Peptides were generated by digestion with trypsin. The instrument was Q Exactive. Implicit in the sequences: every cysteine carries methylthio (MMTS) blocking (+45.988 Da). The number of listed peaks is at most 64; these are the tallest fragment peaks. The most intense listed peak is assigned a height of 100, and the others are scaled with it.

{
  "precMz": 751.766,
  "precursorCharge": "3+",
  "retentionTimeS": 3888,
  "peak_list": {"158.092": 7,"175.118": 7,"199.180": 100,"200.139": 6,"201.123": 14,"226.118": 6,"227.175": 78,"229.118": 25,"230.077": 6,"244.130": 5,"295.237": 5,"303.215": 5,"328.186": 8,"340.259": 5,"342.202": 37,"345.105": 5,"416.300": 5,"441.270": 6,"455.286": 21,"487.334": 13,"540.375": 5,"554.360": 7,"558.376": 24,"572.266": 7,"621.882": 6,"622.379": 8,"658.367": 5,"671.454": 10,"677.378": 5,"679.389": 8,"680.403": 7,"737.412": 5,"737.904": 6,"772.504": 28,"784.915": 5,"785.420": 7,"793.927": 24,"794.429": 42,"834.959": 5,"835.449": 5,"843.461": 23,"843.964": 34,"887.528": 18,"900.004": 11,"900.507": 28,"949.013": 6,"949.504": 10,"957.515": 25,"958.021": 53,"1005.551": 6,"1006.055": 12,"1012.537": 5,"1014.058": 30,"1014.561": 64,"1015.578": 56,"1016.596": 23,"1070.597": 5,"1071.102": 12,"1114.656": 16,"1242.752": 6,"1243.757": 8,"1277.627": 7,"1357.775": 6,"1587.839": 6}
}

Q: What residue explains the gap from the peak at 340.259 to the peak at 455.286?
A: The residue matching the gap of 115.027 is aspartate (D), residue mass 115.027.

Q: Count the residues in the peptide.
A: A total of 20 residues.

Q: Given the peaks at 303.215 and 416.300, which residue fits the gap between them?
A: Delta = 113.085; match: leucine or isoleucine (L/I) (residue mass 113.084).

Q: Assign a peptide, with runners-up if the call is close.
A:
1) ILIDLVNDDKVQDTLAALRK - firm

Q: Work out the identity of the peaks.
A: y(2) +RK 303.22, y(3) +L 416.30, y(4) +A 487.33, y(5) +A 558.38, y(6) +L 671.45, y(7) +T 772.50, y(8) +D 887.53, y(9) +Q 1015.58, y(10) +V 1114.66, y(11) +K 1242.75, y(11)^2+ 621.88, y(12) +D 1357.78, y(12)^2+ 679.39, y(14)^2+ +ND 793.93, y(15)^2+ +V 843.46, y(16)^2+ +L 900.00, y(17)^2+ +D 957.52, y(18)^2+ +I 1014.06, y(19)^2+ +L 1070.60, b(2) +IL 227.18, b(3) +I 340.26, b(4) +D 455.29, y(3)-NH3^2+ 200.14, y(14)-H2O^2+ 784.92, y(14)-NH3^2+ 785.42, y(18)-NH3^2+ 1005.55, a(2) 199.18, ID-CO internal 201.12, ID internal 229.12, ND internal 230.08, DK internal 244.13, DLV internal 328.19, LID internal 342.20, NDD internal 345.11, IDLV internal 441.27, y(11)^2+ M+1 622.38, y(14)^2+ M+1 794.43, y(15)^2+ M+1 843.96, y(17)^2+ M+1 958.02, y(18)-NH3^2+ M+1 1006.06, y(18)^2+ M+1 1014.56, y(19)^2+ M+1 1071.10, y(11) M+1 1243.76